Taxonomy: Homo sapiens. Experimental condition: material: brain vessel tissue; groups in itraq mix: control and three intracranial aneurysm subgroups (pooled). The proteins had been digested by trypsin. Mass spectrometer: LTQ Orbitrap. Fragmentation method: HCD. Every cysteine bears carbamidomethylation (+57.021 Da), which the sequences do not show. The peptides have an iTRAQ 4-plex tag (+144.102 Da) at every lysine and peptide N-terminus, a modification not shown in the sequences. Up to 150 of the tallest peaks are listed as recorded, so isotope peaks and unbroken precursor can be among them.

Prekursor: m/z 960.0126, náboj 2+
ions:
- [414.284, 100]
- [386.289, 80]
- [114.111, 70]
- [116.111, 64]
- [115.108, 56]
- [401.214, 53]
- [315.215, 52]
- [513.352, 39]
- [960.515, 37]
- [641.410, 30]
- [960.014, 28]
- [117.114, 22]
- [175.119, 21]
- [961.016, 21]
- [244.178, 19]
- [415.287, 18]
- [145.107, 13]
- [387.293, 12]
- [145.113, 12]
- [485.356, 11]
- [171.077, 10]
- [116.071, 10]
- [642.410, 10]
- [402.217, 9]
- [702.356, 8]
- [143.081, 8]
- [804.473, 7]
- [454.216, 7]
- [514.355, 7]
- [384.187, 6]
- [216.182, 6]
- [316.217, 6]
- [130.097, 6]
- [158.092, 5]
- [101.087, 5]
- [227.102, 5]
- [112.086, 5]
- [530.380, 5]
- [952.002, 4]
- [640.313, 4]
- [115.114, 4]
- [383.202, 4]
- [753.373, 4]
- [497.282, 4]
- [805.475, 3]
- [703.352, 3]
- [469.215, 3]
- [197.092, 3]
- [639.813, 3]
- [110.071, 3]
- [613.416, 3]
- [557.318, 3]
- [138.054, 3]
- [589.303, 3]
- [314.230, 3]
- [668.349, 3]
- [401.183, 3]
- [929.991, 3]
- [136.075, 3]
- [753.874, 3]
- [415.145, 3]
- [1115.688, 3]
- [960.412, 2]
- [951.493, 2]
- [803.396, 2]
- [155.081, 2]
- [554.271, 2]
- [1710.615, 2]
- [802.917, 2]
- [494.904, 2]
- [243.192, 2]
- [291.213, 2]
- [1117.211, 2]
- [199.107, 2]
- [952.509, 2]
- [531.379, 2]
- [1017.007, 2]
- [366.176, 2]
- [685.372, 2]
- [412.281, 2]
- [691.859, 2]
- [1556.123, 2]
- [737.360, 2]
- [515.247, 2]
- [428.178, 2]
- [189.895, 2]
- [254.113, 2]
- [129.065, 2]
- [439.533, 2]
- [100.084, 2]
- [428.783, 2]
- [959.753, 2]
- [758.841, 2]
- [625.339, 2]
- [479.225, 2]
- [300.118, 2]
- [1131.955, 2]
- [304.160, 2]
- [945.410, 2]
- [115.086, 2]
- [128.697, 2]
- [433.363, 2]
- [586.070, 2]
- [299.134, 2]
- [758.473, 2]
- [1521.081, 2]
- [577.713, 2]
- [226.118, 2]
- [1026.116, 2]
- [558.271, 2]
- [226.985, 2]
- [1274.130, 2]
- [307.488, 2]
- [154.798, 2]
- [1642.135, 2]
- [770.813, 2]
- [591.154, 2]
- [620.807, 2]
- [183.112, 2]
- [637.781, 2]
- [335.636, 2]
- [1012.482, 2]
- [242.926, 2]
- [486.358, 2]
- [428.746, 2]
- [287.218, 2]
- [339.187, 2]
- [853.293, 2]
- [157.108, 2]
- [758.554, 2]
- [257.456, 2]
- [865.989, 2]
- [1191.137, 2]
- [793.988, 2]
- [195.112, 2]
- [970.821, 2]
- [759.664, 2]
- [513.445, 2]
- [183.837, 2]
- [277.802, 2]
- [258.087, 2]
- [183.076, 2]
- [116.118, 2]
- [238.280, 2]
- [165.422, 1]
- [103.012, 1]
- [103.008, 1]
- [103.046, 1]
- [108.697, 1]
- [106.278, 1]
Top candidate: VAVVQYSGTGQQRPER (very strong, 99%)
Mods: only the fixed ones; Molecular formula: C79[13C]3H135N26[15N]O26; Calculated mass: 1918.0143 Da; Cleavages seen: 11 of 15; Species: Homo sapiens
Ions assigned: 175.12 is y1 | 304.16 is y2 | 401.21 is y3 | 557.32 is y4 | 685.37 is y5 | 639.81 is y11^2 | 753.37 is y13^2 | 802.92 is y14^2 | 244.18 is b1 | 315.22 is b2 | 414.28 is b3 | 513.35 is b4 | 641.41 is b5 | 804.47 is b6 | 157.11 is y1-H2O | 158.09 is y1-NH3 | 383.20 is y3-H2O | 384.19 is y3-NH3 | 668.35 is y5-NH3 | 216.18 is a1 | 287.22 is a2 | 386.29 is a3 | 485.36 is a4 | 613.42 is a5 | 951.49 is p-NH3^2 | 960.01 is p^2 | 199.11 is int(PE-CO) | 227.10 is int(PE) | 112.09 is imm(R-NH3) | 136.08 is imm(Y) | 114.11 is reporter | 115.11 is reporter | 115.11 is reporter | 116.11 is reporter | 116.12 is reporter | 117.11 is reporter | 316.22 is b2 M+1 | 387.29 is a3 M+1 | 402.22 is y3 M+1 | 415.29 is b3 M+1 | 486.36 is a4 M+1 | 514.36 is b4 M+1 | 640.31 is y11^2 M+1 | 642.41 is b5 M+1 | 753.87 is y13^2 M+1 | 805.48 is b6 M+1 | 952.00 is p-NH3^2 M+1 | 952.51 is p-NH3^2 M+2 | 960.52 is p^2 M+1 | 961.02 is p^2 M+2